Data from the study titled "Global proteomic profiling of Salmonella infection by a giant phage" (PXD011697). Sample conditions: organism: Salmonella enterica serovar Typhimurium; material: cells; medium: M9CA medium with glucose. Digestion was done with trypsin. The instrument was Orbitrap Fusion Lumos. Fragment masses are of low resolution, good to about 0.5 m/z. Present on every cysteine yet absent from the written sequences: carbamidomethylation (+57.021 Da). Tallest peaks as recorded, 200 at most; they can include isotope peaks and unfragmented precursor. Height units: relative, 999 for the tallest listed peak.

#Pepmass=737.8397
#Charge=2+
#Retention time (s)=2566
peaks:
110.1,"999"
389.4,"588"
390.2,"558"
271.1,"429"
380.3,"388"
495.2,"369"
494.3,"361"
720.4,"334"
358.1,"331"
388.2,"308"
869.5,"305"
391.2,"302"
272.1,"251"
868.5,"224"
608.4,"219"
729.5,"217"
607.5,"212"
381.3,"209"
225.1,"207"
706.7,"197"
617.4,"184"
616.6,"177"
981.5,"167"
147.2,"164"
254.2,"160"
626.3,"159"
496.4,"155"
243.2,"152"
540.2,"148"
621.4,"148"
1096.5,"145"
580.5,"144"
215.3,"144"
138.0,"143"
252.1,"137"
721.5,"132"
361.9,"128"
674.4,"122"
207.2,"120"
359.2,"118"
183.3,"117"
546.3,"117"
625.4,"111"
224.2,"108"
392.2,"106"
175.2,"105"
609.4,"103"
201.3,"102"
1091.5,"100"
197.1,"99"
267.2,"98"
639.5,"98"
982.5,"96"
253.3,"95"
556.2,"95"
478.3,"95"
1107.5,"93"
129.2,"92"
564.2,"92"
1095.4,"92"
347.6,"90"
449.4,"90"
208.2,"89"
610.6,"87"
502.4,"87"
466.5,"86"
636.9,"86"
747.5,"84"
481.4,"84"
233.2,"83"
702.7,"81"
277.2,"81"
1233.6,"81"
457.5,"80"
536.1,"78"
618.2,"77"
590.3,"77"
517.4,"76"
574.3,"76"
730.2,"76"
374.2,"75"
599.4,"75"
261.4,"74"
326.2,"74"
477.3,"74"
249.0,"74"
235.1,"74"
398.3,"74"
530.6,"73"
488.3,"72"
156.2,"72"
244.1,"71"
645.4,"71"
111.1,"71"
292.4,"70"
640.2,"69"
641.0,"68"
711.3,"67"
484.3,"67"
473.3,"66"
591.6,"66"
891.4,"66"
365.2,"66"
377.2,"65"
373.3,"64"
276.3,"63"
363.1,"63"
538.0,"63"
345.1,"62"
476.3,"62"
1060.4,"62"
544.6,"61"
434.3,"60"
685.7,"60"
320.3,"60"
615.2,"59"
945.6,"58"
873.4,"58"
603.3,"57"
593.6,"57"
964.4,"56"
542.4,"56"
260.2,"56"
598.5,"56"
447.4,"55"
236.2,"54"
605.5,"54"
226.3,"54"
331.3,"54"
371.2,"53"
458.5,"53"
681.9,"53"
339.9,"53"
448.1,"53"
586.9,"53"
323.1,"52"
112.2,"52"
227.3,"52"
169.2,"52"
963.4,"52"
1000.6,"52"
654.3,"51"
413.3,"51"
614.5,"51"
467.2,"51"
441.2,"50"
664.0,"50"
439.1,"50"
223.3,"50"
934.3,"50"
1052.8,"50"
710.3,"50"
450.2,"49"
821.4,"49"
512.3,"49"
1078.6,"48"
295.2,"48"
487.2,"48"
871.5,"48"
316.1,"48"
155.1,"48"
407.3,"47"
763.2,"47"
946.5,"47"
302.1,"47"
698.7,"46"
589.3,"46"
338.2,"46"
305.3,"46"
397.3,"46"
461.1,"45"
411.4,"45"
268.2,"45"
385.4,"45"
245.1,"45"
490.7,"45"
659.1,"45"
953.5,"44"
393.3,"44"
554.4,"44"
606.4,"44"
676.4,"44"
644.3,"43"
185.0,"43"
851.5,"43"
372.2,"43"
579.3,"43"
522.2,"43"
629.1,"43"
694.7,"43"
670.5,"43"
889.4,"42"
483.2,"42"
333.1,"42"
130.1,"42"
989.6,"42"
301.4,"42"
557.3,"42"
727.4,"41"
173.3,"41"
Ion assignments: 110.1: imm(H) | 215.3: a2 | 243.2: b2 | 271.1: y2 | 358.1: y3 | 359.2: y3 isotope | 380.3: b3 | 476.3: b4-H2O | 494.3: b4 | 495.2: y4 | 496.4: y4 isotope | 589.3: b5-H2O | 607.5: b5 | 608.4: y5 | 609.4: y5 isotope | 720.4: b6-H2O | 721.5: b6-H2O isotope | 868.5: y7 | 981.5: y8 | 982.5: y8 isotope | 1078.6: y9-NH3 | 1095.4: y9
Ranking: {"LEHNIMELHSHD": "99%"}
Mods: none | Calculated monoisotopic mass: 1473.6671 Da | Bonds covered: 8 of 11 | Observed mass: 1473.665 Da | Order not shown by the fragments: L1-E2, M6-E7, H11-D12